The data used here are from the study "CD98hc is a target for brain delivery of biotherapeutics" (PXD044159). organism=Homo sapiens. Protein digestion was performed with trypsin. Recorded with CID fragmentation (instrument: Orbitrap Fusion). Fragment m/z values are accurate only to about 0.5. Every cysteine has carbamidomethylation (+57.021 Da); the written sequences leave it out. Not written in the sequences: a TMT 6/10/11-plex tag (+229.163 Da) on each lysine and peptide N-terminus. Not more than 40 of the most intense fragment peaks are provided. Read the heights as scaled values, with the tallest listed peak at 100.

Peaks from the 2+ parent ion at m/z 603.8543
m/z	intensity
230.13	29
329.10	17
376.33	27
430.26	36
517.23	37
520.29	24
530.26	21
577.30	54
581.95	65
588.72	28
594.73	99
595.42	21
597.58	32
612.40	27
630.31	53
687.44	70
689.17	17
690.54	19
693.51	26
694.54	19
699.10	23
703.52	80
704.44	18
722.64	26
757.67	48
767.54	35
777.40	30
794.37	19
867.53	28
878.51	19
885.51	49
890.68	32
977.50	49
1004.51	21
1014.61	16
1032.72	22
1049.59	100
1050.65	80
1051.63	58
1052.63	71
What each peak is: 520.29 -> y4, 577.30 -> y5 +G, 690.54 -> y6 +L, 777.40 -> y7 +S, 890.68 -> y8 +L, 430.26 -> b2 +SL, 517.23 -> b3 +S, 630.31 -> b4 +L, 687.44 -> b5 +G, 885.51 -> b7 +PT, 1032.72 -> b8 +F, 612.40 -> b4-H2O, 867.53 -> b7-H2O, 1014.61 -> b8-H2O, 594.73 -> precursor-H2O²⁺
Peptide call: SLSLGPTFR
Probability: 99%
Modified residues: only the fixed ones
Chemical formula: C52[13C]4H92N13[15N]O15
Precursor error: -2.5 ppm
Share of listed intensity explained: 39%
Bonds covered: 7 of 8
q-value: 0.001
Protein match: Rho family-interacting cell polarization regulator 1 (RIPOR1, Q6ZS17)
Residues: 1123-1131
Organism: Homo sapiens
Order taken from the database: P6-T7